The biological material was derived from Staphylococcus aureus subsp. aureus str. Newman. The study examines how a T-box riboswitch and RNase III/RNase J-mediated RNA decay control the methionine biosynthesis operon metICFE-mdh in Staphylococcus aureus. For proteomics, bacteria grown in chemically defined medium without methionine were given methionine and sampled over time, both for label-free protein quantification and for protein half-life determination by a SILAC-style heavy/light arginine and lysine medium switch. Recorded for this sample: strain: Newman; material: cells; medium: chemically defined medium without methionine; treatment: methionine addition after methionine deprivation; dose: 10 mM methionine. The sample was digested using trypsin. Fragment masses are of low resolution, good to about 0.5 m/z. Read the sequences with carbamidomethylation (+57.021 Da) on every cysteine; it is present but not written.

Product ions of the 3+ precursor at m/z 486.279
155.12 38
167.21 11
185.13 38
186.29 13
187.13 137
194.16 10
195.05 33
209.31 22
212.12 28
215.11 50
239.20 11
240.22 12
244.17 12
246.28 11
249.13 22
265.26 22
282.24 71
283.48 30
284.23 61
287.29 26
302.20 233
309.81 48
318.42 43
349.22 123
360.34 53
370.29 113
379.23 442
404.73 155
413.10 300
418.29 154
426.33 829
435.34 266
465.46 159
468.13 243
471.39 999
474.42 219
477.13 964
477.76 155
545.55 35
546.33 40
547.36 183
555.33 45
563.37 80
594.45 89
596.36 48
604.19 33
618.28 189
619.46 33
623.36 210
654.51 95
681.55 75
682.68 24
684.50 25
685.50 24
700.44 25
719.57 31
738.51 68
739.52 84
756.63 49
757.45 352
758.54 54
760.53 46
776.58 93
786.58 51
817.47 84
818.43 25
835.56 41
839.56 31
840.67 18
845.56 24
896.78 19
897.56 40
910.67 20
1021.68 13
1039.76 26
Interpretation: VR[Label:13C(6)15N(4)]TNLSGTAEK[Label:13C(6)15N(2)]PR[Label:13C(6)15N(4)] (prob. 0.99)
Modified residues: a heavy SILAC label on R2, a heavy SILAC label on K11 and a heavy SILAC label on R13 | Molecular formula: C41[13C]18H105N11[15N]10O20 | Calculated monoisotopic mass: 1455.8152 Da | Intensity explained: 16% | From protein: Large ribosomal subunit protein uL18 (rplR, A6QJ76) | Location: 18-30 | Measured neutral mass: 1455.815 Da
Annotation:
618.28 → y5
547.36 → y4
418.29 → y3
349.22 → b3-H2O
776.58 → y7
594.45 → b5
681.55 → b6
282.24 → y2
738.51 → b7
360.34 → y6²⁺
596.36 → y11²⁺
185.13 → y1
619.46 → y5 M+1
839.56 → b8
719.57 → y6
682.68 → b6 M+1
249.13 → b2-NH3
840.67 → b8 M+1